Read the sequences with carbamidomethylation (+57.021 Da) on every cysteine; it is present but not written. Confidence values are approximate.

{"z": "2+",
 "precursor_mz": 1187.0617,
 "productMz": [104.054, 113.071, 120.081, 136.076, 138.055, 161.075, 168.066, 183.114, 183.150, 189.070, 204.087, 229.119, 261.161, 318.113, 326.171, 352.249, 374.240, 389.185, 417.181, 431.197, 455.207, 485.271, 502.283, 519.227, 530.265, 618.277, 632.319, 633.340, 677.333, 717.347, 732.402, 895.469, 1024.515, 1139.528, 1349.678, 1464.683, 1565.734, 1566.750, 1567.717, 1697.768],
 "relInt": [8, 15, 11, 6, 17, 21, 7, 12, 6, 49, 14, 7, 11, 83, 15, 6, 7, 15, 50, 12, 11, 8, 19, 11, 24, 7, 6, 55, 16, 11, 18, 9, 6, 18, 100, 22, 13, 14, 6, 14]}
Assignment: GMEVLFMTDPIDEYVMQQVK [firm]
Intensity explained: 71%
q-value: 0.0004
Protein match: Heat shock protein 83 (HSP83, P12861)
Organism: Trypanosoma brucei
Measured neutral mass: 2372.109 Da
Peak identities: 104.054 = imm M, 120.081 = imm F, 136.076 = imm Y, 161.075 = a2, 189.070 = b2, 229.119 = internal EV, 261.161 = internal LF, 318.113 = b3, 326.171 = internal DPI, 374.240 = y3, 389.185 = a4, 417.181 = b4, 485.271 = y4-17, 530.265 = b5, 618.277 = internal PIDEY, 633.340 = y5, 677.333 = b6, 717.347 = internal PIDEYV, 732.402 = y6, 895.469 = y7, 1024.515 = y8, 1349.678 = y11

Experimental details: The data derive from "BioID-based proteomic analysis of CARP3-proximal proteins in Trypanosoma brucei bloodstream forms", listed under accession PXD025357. The sample was sourced from Trypanosoma brucei. Recorded for this sample: material: cells; time: bloodstream form. Peptides were produced with trypsin as the protease. Run on Q Exactive. Fragments with a clear isotope pattern were recalculated as singly charged ions.